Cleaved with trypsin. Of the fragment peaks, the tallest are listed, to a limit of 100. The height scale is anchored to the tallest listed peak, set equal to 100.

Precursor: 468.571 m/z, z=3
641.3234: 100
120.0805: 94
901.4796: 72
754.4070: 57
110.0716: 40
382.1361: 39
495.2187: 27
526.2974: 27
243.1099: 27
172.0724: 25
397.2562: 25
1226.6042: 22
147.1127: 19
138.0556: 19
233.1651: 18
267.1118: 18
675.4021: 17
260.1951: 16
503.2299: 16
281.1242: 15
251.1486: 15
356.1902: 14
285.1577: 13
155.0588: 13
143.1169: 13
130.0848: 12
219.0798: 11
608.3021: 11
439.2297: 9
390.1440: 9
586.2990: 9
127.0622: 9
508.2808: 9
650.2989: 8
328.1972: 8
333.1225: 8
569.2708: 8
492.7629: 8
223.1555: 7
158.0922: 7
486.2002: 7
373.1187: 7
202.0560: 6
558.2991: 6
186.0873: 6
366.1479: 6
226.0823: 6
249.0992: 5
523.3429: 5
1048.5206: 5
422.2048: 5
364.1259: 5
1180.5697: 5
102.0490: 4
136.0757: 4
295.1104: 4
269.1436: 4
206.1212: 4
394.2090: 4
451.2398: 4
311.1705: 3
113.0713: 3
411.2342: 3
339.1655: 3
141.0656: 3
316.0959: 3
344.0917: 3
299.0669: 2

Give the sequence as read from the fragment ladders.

A neutral mass of 1402.691 Da follows from the precursor at m/z 468.571 with charge 3+.

In the y series, reading runs from the C-terminus and begins at water plus a proton (19.018):
y1 147.1127: +128.0949 = K
y2 260.1951: +113.0824 = L/I
y3 397.2562: +137.0611 = H
y4 526.2974: +129.0412 = E
y5 641.3234: +115.0260 = D
y6 754.4070: +113.0836 = L/I
y7 901.4796: +147.0726 = F
y8 1048.5206: +147.0410 = M(+15.99)
Final y -> MH+: 355.18 = an unassigned stretch

We read the b series from the N-terminus, starting from a proton (1.007):
b? 285.1577: +284.1504 = maybe Q + R; order not shown
b? 356.1902: +71.0325 = A
b? 503.2299: +147.0397 = M(+15.99)
b? 650.2989: +147.0690 = F

Together the steps give <284.1504>AM[Oxidation]FLDEHLK, with each open stretch written as its mass. I and L are not distinguished.

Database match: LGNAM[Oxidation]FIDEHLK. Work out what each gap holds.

284.1504 = LGN (calculated 284.148)
The peptide's calculated mass is 1402.691 Da.

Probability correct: 99%
Peak identities: 641.3234 y5; 120.0805 imm F; 901.4796 y7; 754.4070 y6; 110.0716 imm H; 382.1361 internal DEH; 495.2187 internal IDEH; 526.2974 y4; 243.1099 internal GNA; 172.0724 internal GN; 397.2562 y3; 147.1127 y1; 260.1951 y2; 503.2299 b5; 251.1486 internal HL; 356.1902 b4; 285.1577 b3; 143.1169 a2; 130.0848 y1-NH3; 219.0798 internal AM[Oxidation]; 608.3021 y10-H2O^2; 439.2297 b5-CH4SO; 390.1440 internal GNAM[Oxidation]; 586.2990 b6-CH4SO; 508.2808 y4-H2O; 650.2989 b6; 328.1972 a4; 333.1225 internal NAM[Oxidation]; 223.1555 internal HL-CO; 158.0922 internal NA-CO; 486.2002 b5-NH3; 186.0873 internal NA; 366.1479 internal AM[Oxidation]F; 1048.5206 y8; 364.1259 internal DEH-H2O; 295.1104 internal M[Oxidation]F; 451.2398 y7^2; 339.1655 b4-NH3